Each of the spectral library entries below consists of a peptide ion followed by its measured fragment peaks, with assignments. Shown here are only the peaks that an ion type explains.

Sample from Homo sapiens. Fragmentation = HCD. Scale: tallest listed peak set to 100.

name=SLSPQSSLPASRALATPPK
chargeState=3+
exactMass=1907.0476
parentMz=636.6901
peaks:
* 101.071, 11 <Imm-Q>
* 129.103, 9 <y1-H2O>
* 147.113, 15 <y1>
* 157.098, 11 <int SP-CO>
* 173.128, 93 <a2>
* 185.092, 10 <int SP>
* 198.123, 5 <int PQ-CO>
* 201.123, 72 <b2>
* 226.119, 22 <int PQ>
* 244.167, 13 <y2>
* 288.155, 25 <b3>
* 313.153, 8 <int SPQ>
* 323.210, 7 <y3-H2O>
* 341.218, 82 <y3>
* 540.973, 99 <y16³⁺>
* 554.832, 20 <y11²⁺>
* 569.985, 30 <y17³⁺>
* 698.400, 73 <y14²⁺>
* 762.430, 45 <y15²⁺>
* 810.957, 100 <y16²⁺>
* 854.474, 50 <y17²⁺>
ID confidence: 99%

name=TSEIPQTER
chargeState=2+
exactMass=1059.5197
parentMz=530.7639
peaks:
* 161.092, 7 <a2>
* 171.076, 12 <b2-H2O>
* 175.118, 5 <y1>
* 189.086, 9 <b2>
* 198.123, 2 <int PQ-CO>
* 199.071, 3 <int SE-H2O>
* 215.138, 4 <int EI-CO>
* 217.081, 3 <int SE>
* 226.118, 7 <int PQ>
* 243.135, 1 <int EI>
* 300.118, 31 <b3-H2O>
* 304.160, 3 <y2>
* 315.663, 10 <y5²⁺>
* 318.128, 21 <b3>
* 327.166, 1 <int PQT>
* 403.217, 3 <a4>
* 405.208, 2 <y3>
* 413.202, 2 <b4-H2O>
* 431.213, 2 <b4>
* 533.266, 3 <y4>
* 612.309, 2 <y5-H2O>
* 613.293, 4 <y5-NH3>
* 630.318, 100 <y5>
* 743.402, 11 <y6>
* 854.434, 2 <y7-H2O>
* 872.444, 14 <y7>
* 959.475, 2 <y8>
ID confidence: 99%

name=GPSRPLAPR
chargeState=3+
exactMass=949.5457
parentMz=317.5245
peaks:
* 127.087, 15 <a2>
* 155.082, 3 <b2>
* 175.120, 14 <y1>
* 255.146, 3 <y2-NH3>
* 272.173, 10 <y2>
* 298.517, 21 <y8³⁺>
* 343.212, 3 <y3>
* 398.746, 100 <y7²⁺>
* 447.271, 14 <y8²⁺>
* 456.292, 3 <y4>
* 553.352, 24 <y5>
ID confidence: 99%